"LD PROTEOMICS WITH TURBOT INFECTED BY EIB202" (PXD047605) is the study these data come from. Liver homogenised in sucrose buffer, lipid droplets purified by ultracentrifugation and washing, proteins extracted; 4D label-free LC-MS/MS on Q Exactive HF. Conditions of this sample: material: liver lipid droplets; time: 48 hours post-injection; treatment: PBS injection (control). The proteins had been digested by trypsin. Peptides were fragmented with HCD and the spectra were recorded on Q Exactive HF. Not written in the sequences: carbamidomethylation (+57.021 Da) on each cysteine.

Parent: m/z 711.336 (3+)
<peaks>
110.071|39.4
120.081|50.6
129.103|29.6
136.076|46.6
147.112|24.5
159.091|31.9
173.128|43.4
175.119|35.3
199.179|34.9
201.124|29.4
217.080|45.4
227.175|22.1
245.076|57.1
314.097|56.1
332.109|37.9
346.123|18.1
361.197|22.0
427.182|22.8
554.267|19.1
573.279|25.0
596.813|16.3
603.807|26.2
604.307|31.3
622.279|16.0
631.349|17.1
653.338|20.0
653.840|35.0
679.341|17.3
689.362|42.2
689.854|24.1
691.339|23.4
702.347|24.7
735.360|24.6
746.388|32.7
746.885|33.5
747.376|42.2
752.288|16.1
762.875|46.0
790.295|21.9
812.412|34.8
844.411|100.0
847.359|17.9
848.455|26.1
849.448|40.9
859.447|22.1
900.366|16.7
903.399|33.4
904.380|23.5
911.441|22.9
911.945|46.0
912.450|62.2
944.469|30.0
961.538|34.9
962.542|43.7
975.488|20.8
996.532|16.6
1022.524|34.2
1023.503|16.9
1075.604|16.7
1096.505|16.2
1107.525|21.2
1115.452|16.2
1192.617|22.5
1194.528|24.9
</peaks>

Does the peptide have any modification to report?
Yes, namely oxidation on M6.

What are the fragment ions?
[(136.08, "immonium Y"), (175.12, "y1"), (217.08, "a2"), (245.08, "b2"), (314.10, "b3-H2O"), (332.11, "b3"), (427.18, "b4-H2O"), (596.81, "y10++"), (631.35, "y5"), (689.36, "y12++"), (746.39, "y6"), (762.88, "y13++"), (812.41, "y14-CH4SO++"), (844.41, "y14++"), (859.45, "y7"), (944.47, "y16++"), (1022.52, "y8"), (1192.62, "y10")]

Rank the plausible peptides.
- DESIYM[Oxidation]GQGLYLDVNKDR (confidence 99%)

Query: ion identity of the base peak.
At m/z 844.411: y14++, corresponding to the last 14 residues (YMGQGLYLDVNKDR), charge 2+.

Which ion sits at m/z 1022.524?
Ion: y8. m/z: 1022.524. Corresponds to the last 8 residues (YLDVNKDR), charge 1+.

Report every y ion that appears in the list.
y1, y5, y6, y7, y8, y10, y12, y13, y14 and y16.

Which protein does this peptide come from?
Lysosome-associated membrane glycoprotein 2-like luminal domain-containing protein (cd68, A0A8D2ZQU3), residues 312 to 329 (other genes whose proteins hold it: 2).